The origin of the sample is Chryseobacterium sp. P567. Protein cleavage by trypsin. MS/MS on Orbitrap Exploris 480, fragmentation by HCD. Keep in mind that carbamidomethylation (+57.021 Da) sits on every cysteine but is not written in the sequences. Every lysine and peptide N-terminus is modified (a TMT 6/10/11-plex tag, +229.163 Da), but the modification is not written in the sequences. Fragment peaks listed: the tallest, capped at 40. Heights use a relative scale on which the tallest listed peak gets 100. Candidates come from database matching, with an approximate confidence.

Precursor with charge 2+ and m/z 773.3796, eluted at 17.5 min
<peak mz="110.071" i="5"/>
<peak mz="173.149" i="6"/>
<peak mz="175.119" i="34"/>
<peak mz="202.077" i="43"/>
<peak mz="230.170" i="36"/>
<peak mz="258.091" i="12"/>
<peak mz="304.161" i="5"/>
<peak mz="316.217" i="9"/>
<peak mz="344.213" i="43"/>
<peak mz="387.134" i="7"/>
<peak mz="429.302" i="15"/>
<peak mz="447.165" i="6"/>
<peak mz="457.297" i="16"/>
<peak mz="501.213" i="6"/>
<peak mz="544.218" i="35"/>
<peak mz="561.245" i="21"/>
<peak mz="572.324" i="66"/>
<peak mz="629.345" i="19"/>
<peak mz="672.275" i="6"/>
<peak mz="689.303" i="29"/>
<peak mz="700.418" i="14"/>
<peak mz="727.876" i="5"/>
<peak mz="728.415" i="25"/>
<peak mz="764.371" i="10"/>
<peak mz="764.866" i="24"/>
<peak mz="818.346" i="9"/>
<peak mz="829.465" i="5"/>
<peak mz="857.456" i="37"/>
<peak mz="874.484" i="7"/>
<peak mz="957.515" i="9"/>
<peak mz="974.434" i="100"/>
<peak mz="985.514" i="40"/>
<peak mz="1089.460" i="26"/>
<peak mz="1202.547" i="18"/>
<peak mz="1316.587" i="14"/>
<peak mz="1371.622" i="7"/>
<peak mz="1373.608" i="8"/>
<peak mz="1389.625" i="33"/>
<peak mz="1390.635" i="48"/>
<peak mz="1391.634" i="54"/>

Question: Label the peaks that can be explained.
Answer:
- 175.119: y1+
- 230.170: intact tag
- 258.091: int PC
- 304.161: y2+
- 316.217: a1+
- 344.213: b1+
- 387.134: int PCE
- 429.302: a2+
- 447.165: y3-NH3+
- 457.297: b2+
- 544.218: y4-NH3+
- 561.245: y4+
- 572.324: b3+
- 629.345: b4+
- 672.275: y5-NH3+
- 689.303: y5+
- 700.418: a5+
- 728.415: b5+
- 764.371: prec-H2O++
- 764.866: prec-NH3++
- 818.346: y6+
- 829.465: a6+
- 857.456: b6+
- 957.515: a7+
- 974.434: y8+
- 985.514: b7+
- 1089.460: y9+
- 1202.547: y10+

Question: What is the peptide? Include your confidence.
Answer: NIDGVEQPCER, 99%

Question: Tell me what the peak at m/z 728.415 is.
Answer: The peak at m/z 728.415 is b5+: the first 5 residues (NIDGV), charge 1+.

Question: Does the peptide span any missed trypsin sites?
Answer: No.

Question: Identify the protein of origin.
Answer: Taurine catabolism dioxygenase TauD (EU348_10555, A0A411DMK7, Chryseobacterium indologenes), residues 316 to 326.

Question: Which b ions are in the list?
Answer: b1, b2, b3, b4, b5, b6 and b7.